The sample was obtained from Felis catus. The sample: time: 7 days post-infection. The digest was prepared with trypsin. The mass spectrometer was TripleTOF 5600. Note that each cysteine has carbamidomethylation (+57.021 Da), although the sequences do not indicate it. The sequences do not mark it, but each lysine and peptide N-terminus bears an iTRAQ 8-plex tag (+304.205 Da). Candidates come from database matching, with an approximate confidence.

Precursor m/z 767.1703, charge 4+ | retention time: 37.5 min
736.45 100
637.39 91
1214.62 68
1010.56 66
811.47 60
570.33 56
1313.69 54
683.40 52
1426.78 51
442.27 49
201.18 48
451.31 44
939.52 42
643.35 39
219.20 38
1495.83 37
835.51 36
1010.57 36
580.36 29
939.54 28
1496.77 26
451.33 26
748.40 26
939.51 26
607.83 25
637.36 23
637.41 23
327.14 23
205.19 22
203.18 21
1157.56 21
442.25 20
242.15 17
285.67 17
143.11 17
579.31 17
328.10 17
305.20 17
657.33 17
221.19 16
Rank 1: HQIQQAM[+15.9949]GVLSLQESM[+15.9949]LVVGEK
Reliability: firm
Molecular formula: C118[13C]14H225N35[15N]2O41S2; Explained intensity: 63%; Bonds covered: 15 of 21; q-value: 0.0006; Source protein: Pulmonary surfactant-associated protein A (LOC101101085, A0ABI7Z6Y7); Protein positions: 136-157; Species: Felis catus; Order not fixed by the main ion series: S11-L17
Labelled peaks: 451.31 -> y1, 580.36 -> y2, 637.39 -> y3, 736.45 -> y4, 835.51 -> y5, 442.27 -> b1, 570.33 -> b2, 285.67 -> b2(2+), 683.40 -> b3, 811.47 -> b4, 939.52 -> b5, 1010.57 -> b6, 579.31 -> b7(2+), 1214.62 -> b8, 1313.69 -> b9, 1426.78 -> b10, 1495.83 -> b11-18, 1496.77 -> b11-17, 748.40 -> b11-18(2+), 242.15 -> internal QI